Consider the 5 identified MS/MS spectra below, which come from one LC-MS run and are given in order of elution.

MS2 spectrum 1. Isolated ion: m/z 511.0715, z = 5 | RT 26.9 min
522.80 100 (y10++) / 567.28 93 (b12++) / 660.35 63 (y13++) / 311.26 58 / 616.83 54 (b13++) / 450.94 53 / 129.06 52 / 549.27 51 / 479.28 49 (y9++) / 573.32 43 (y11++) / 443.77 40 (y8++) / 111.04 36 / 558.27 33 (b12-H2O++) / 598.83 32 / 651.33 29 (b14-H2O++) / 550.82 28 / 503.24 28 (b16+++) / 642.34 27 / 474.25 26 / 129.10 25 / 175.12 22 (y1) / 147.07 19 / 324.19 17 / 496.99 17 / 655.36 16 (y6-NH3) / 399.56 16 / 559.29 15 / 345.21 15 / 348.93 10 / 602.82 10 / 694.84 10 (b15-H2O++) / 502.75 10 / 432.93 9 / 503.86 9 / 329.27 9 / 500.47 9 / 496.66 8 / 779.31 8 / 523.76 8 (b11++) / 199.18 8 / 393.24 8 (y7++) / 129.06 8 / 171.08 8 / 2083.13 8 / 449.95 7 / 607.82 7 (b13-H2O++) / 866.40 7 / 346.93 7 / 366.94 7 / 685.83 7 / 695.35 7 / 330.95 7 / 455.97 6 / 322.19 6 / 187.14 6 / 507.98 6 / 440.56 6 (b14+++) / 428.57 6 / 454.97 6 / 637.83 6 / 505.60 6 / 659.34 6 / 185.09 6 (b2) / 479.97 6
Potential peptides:
#1 SPKSAGSRTSSSVSSTSATINGGLRR | 90%
Calculated mass: 2550.3110 Da; Mass error: +4.0 ppm; Explained intensity: 46%

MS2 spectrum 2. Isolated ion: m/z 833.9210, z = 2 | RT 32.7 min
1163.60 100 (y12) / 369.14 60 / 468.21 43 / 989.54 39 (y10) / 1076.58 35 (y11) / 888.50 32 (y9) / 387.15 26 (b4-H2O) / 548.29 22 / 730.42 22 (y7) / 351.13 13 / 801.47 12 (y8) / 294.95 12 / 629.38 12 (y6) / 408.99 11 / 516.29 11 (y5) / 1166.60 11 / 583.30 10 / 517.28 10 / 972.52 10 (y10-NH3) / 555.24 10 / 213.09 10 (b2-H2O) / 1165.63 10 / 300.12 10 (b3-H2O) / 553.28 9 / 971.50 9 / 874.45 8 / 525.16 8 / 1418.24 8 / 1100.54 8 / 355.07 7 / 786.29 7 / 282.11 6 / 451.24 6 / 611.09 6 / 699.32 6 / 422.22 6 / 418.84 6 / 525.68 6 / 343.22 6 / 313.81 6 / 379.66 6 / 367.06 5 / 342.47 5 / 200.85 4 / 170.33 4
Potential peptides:
#1 [Acetyl]-TSSSVSSTSATINGGLR | 99%
Calculated mass: 1665.8170 Da; Mass error: +6.3 ppm; Explained intensity: 47%

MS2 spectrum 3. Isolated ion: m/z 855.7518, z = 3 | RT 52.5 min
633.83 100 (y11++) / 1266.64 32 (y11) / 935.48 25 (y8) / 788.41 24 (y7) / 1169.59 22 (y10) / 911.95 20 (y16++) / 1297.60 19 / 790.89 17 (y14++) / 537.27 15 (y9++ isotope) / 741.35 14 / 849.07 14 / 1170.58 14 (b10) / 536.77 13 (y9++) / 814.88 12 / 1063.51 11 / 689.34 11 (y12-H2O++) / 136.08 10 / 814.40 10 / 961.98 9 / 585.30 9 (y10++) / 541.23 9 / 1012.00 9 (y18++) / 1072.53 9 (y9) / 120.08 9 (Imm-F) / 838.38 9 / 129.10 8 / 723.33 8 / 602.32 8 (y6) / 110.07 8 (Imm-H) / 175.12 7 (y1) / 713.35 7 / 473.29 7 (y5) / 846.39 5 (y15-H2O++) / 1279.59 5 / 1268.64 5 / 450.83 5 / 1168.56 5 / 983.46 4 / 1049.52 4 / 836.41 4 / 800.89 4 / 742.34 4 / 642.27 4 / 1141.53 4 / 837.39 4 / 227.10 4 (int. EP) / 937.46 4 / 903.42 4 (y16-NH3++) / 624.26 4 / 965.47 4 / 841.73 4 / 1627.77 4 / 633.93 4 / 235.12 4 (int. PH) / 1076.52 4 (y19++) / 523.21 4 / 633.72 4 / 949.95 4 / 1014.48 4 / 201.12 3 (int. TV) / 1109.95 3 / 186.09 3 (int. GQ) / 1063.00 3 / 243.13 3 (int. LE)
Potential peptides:
#1 [Acetyl]-KNEETVLEGQEPPHFWEALGGR | 99%
Calculated mass: 2564.2296 Da; Mass error: +1.6 ppm; Explained intensity: 62%

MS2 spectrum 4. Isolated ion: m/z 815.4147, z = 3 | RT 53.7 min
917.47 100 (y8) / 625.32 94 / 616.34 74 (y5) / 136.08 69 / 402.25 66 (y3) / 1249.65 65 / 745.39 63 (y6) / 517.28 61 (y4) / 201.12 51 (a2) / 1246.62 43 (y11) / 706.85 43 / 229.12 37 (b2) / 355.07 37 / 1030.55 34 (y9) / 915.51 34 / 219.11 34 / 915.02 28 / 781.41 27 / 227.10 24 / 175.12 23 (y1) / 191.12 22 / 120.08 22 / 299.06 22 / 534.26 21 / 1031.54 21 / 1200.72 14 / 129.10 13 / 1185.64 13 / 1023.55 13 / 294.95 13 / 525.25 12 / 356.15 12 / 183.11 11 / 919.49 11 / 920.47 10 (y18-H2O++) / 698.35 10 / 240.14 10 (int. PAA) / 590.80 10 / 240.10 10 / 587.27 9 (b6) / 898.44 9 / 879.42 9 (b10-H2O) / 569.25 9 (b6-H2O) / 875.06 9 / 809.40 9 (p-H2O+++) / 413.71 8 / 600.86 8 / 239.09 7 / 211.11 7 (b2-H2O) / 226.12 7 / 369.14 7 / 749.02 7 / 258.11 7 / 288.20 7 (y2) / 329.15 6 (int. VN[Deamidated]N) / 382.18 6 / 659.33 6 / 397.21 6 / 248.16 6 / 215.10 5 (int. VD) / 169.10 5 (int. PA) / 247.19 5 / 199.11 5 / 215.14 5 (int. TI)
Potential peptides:
#1 EVVDGSPAAASTISEITAEVN[Deamidated]NLR | 85%
#2 something else | 15%
Calculated mass: 2443.2078 Da; Mass error: +5.9 ppm; Explained intensity: 44%

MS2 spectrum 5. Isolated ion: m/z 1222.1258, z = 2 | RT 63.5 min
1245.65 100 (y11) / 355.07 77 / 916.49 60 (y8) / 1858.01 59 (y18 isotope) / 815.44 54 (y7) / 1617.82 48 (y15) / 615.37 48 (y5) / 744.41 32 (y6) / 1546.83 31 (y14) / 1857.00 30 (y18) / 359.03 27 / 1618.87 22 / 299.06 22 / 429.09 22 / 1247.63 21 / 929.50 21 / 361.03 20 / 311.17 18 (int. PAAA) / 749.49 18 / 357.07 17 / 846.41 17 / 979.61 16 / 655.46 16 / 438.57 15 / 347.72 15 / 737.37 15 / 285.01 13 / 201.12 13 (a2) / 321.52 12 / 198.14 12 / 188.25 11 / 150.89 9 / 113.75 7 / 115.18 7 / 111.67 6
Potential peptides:
#1 EVVDGSPAAASTISEITAEVNNLR | 90%
Calculated mass: 2442.2238 Da; Mass error: +5.4 ppm; Explained intensity: 53%

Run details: The biological material was derived from Homo sapiens. Digestion enzyme: trypsin. Fragmentation by HCD.